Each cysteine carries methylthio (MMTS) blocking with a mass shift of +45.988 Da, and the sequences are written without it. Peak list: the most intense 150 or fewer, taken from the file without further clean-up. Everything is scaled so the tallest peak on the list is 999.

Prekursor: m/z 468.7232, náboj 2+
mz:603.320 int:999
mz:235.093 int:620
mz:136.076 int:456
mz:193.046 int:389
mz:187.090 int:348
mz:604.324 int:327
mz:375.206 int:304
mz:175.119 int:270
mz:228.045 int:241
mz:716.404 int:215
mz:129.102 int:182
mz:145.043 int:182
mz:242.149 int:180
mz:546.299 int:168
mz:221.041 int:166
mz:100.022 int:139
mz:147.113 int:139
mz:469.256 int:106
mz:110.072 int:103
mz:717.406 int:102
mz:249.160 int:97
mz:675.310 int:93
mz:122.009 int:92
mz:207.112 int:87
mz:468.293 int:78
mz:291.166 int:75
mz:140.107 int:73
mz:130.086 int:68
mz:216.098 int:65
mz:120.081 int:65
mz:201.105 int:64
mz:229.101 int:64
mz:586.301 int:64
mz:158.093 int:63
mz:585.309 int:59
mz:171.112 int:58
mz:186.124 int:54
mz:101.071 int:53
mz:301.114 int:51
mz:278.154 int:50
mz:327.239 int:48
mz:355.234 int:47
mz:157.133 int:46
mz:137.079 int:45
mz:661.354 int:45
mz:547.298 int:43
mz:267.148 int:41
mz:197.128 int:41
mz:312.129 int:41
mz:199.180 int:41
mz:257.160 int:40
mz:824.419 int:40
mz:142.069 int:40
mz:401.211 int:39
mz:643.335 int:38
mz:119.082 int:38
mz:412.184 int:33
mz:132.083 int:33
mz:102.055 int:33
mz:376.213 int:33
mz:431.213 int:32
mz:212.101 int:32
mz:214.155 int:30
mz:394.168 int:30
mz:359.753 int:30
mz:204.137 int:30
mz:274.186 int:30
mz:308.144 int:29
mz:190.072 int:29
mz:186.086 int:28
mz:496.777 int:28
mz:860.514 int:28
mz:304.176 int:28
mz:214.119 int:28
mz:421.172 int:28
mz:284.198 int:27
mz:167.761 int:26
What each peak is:
y1	175.119
y2	274.186
y5	546.299
y6	603.320
y7	716.404
b2	221.041
y1-17	158.093
y2-17	257.160
y6-18	585.309
a2	193.046
internal GGT	216.098
y5 13C	547.298
y6 13C	604.324
y7 13C	717.406
Potential peptides:
1. ACIGGTNVR: 0.99
Molecular formula: C36H65N13O12S2; Calculated monoisotopic mass: 935.4317 Da; Precursor mass error: +0.1 ppm; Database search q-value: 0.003; Measured neutral mass: 935.432 Da; Termini: one end was not made by the enzyme; Residues the ladder does not order: A1-C2, G5-N7

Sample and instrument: Species: Homo sapiens. The study introduces a peroxisome-targeted 3XHA epitope tag (PEROXO-Tag) and an anti-HA immunoprecipitation workflow for rapid isolation of peroxisomes from HEK293T cells, characterised by proteomics. Recorded for this sample: strain: HEK293T; material: whole-cell lysate; extract: none (whole-cell digest); pool: Control-PEROXO and HA-PEROXO cells combined, high pH fractionated. The peptides result from digestion with trypsin. Spectrometer: Q Exactive HF-X.